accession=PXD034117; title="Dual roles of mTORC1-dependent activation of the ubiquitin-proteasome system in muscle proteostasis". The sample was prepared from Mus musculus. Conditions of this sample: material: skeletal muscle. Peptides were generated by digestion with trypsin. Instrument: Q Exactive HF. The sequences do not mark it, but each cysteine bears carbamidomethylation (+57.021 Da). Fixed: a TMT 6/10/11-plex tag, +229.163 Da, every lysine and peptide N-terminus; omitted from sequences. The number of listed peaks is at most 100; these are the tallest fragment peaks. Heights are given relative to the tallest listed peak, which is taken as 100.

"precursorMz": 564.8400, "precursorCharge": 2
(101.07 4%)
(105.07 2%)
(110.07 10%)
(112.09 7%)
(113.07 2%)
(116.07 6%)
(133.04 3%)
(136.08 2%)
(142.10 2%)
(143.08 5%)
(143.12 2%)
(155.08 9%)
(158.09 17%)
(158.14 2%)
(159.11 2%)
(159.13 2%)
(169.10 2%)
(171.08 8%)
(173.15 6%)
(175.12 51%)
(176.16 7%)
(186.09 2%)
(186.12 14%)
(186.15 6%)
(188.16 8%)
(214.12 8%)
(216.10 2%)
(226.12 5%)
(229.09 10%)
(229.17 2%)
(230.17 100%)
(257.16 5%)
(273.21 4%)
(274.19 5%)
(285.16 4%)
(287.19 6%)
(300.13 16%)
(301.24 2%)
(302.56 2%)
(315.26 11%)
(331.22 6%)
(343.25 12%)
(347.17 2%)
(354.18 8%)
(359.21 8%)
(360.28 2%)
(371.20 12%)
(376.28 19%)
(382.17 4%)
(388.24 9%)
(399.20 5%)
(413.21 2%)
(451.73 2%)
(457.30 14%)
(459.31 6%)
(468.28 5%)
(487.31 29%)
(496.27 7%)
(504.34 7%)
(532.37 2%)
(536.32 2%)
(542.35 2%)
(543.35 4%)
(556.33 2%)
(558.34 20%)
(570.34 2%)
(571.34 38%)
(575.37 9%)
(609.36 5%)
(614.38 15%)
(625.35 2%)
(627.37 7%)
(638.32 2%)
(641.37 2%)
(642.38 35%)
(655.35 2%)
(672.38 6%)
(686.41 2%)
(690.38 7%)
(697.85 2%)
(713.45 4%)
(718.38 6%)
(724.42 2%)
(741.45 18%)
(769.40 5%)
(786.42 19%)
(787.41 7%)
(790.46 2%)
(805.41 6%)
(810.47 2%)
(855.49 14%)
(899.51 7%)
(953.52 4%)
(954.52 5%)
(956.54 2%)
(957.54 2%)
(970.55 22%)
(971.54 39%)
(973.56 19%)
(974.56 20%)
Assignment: INNAVNVR (99%)
Modifications: only the fixed ones; Molecular formula: C45[13C]4H86N15[15N]O14; Calculated mass: 1127.6614 Da; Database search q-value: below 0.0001; Protein match: Threonine--tRNA ligase 2, cytoplasmic (Tars3, Q8BLY2); Position in protein: 749-756; Organism: Mus musculus; Observed mass: 1127.665 Da
Fragment ions:
imm(R-NH3) 112.09
y1-NH3 158.09
y1 175.12
whole tag 230.17
y2-NH3 257.16
y2 274.19
int. NAV 285.16
int. NNA 300.13
a1 315.26
b1 343.25
y3-NH3 371.20
int. NNAV 399.20
b2 457.30
a3 543.35
p-NH3++ 556.33
b3 571.34
a4 614.38
b4-NH3 625.35
b4 642.38
y6-NH3 655.35
y6 672.38
a5 713.45
b5-NH3 724.42
b5 741.45
y7-NH3 769.40
y7 786.42
b6 855.49